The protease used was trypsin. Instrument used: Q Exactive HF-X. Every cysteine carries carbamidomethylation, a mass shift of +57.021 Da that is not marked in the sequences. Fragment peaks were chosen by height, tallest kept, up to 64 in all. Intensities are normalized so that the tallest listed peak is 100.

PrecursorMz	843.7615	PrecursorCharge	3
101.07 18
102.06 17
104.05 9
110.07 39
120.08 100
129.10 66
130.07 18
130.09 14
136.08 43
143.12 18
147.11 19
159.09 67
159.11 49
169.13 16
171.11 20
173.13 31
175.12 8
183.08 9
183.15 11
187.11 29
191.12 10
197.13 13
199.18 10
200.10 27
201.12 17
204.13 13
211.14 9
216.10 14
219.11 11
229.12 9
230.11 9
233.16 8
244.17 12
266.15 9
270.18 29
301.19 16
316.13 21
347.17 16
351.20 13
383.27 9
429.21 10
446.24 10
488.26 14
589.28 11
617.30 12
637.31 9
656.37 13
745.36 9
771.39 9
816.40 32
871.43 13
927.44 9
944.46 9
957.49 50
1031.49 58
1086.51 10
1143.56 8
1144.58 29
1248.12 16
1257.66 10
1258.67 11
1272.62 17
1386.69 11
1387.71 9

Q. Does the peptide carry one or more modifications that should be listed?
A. No.

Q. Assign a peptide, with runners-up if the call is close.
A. SVDGKEDLIWELLSQAQEHFGK (confidence 99%)

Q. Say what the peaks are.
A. 101.07: immonium Q; 102.06: immonium E; 110.07: immonium H; 120.08: immonium F; 129.10: y(1)-H2O; 130.09: y(1)-NH3; 147.11: y(1); 159.09: immonium W; 159.11: a(2); 173.13: LS-CO internal; 187.11: b(2); 200.10: QA internal; 201.12: LS internal; 204.13: y(2); 216.10: SQ internal; 229.12: DL internal; 316.13: WE internal; 351.20: y(3); 429.21: IWE internal; 488.26: y(4); 617.30: y(5); 745.36: y(6); 816.40: y(7); 927.44: y(8)-NH3; 944.46: y(8); 957.49: b(9); 1031.49: y(9); 1143.56: b(10); 1144.58: y(10); 1257.66: y(11); 1258.67: y(11) 13C; 1272.62: b(11); 1386.69: y(12)

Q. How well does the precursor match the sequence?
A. Calc. m/z 843.7588, error +3.1 ppm.

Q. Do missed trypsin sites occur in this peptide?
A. No cut occurred after K5, so the count is 1.